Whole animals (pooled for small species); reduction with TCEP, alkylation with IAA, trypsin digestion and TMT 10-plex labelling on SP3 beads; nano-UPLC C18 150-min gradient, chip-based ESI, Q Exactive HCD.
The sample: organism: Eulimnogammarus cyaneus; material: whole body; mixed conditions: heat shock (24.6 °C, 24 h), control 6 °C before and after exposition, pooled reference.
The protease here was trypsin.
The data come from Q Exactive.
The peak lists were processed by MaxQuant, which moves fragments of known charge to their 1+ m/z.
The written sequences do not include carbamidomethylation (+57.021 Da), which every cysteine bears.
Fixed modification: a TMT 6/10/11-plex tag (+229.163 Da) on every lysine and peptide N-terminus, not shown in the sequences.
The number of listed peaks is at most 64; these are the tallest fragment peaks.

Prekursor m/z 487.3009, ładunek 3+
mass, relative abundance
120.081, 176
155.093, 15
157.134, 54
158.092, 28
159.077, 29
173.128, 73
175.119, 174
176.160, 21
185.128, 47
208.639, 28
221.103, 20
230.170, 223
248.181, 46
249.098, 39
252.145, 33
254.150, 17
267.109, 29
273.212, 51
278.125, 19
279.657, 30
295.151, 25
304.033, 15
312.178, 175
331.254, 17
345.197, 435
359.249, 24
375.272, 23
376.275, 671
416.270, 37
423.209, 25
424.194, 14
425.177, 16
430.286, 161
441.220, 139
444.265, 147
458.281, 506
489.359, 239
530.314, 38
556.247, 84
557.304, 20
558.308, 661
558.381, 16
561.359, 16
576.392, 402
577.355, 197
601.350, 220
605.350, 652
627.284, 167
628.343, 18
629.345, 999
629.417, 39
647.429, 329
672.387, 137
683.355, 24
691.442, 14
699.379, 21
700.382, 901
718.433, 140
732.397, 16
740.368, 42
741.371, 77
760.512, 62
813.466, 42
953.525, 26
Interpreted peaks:
y1 +K	376.28
y2 +I	489.36
y3 +S	576.39
y4 +A	647.43
y5 +I	760.51
b1 +D	345.20
b2 +V	444.27
b3 +N	558.31
b4 +A	629.35
b5 +A	700.38
b6 +I	813.47
y1-NH3	359.25
y3-H2O	558.38
y4-H2O	629.42
b5-NH3	683.36
b8-H2O	953.53
a2	416.27
a3	530.31
a4	601.35
a5	672.39
int. AI-CO	157.13
int. AS	159.08
int. AI	185.13
whole tag	230.17
Proposed sequence: DVNAAIASIK (confidence 99%)
Calculated monoisotopic mass: 1458.8812 Da
Share of listed intensity explained: 63%